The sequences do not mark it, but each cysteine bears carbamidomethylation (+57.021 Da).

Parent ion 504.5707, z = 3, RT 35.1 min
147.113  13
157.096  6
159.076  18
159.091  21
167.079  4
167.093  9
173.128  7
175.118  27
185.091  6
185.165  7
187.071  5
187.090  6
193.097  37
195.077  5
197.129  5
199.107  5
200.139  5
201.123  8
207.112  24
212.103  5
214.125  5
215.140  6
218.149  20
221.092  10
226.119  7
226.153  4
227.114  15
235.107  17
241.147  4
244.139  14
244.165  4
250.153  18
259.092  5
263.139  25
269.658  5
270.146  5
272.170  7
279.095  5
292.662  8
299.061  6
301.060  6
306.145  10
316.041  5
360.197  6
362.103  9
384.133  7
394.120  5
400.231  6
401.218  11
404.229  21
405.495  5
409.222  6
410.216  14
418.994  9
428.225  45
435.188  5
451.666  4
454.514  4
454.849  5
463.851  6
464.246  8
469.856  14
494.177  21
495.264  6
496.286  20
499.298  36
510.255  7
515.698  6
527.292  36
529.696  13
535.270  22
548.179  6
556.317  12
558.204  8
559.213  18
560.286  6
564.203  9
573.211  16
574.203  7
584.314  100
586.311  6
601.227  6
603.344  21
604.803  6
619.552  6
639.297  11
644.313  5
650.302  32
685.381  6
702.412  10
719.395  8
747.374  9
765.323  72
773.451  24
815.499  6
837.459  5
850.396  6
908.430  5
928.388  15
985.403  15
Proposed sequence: SRPSVGYDDMWAK
Estimated confidence: 0.99
PTMs: none; Molecular formula: C66H98N18O21S; Mass error: +1.9 ppm; Share of listed intensity explained: 45%; Backbone bonds with an ion: 10 of 12; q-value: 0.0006; Observed mass: 1510.690 Da; Termini: one end was not made by the enzyme; Order not fixed by the main ion series: S1-R2, P3-S4
Peak annotations:
y1	147.113
immonium W	159.091
y2-18	200.139
y2-17	201.123
y2	218.149
b2-17	227.114
b2	244.139
b6^2	292.662
int(DDM)	362.103
a4	400.231
y3	404.229
b4-18	410.216
b4	428.225
int(VGYD)	435.188
a5	499.298
b5	527.292
y4	535.270
int(DDMW)	548.179
a6	556.317
b6	584.314
y5	650.302
b7	747.374
y6	765.323
y7	928.388
y8	985.403

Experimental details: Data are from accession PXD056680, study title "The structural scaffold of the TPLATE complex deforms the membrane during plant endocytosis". Sample species: Arabidopsis thaliana. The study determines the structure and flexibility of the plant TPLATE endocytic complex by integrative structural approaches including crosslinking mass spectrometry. Digestion was done with trypsin.